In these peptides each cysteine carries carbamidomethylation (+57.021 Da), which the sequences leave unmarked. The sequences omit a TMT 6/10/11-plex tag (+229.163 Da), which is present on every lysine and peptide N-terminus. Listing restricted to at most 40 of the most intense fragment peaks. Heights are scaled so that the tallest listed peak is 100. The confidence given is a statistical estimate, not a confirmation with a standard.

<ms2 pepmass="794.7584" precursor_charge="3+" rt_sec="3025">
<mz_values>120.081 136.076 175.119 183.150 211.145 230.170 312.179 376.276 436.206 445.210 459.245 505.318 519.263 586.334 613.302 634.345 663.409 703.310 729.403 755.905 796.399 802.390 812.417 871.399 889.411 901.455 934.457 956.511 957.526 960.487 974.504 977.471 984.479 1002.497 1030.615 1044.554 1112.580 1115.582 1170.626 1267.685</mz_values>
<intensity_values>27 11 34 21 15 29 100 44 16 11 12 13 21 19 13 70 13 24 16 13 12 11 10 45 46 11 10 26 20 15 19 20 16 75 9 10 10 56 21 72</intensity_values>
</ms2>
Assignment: NN(+0.98)EDVSIIPPLFTVSVDHR
Reliability: low
Lower-ranked matches: N(+0.98)NEDVSIIPPLFTVSVDHR (low)
The fragments leave the site open.
Species: Rattus norvegicus | Observed mass: 2381.253 Da
Peak annotations under the best match:
m/z 120.08: immonium F
m/z 175.12: y1+
m/z 183.15: int(IP-CO)
m/z 211.15: int(IP)
m/z 230.17: tag ion
m/z 312.18: y2+
m/z 459.25: b2+
m/z 613.30: y5+
m/z 634.35: y11++
m/z 703.31: b4+
m/z 796.40: y7-NH3+
m/z 871.40: b6-H2O+
m/z 889.41: b6+
m/z 960.49: y8+
m/z 974.50: a7+
m/z 984.48: b7-H2O+
m/z 1002.50: b7+
m/z 1115.58: b8+
m/z 1170.63: y10+
m/z 1267.69: y11+

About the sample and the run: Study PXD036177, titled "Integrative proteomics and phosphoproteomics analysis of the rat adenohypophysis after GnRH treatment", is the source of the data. Sampled organism(s): Rattus norvegicus. The study asks how gonadotropin-releasing hormone (GnRH) stimulation changes protein abundance and protein phosphorylation in the rat adenohypophysis, in relation to FSH synthesis and secretion. Male rats received a GnRH analog (gonadorelin) or served as negative controls, three pooled replicates per group. Samples were TMT-labelled, combined, fractionated by high-pH HPLC and analysed for the proteome and an IMAC-enriched phosphoproteome. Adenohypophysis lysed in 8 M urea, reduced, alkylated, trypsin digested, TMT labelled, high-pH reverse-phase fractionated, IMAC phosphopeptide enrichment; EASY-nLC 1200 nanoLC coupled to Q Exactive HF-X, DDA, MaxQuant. Sample conditions: material: adenohypophysis; multiplexed conditions: negative control and GnRH (gonadorelin) treated. The digesting enzyme was trypsin. Spectra were acquired by HCD fragmentation.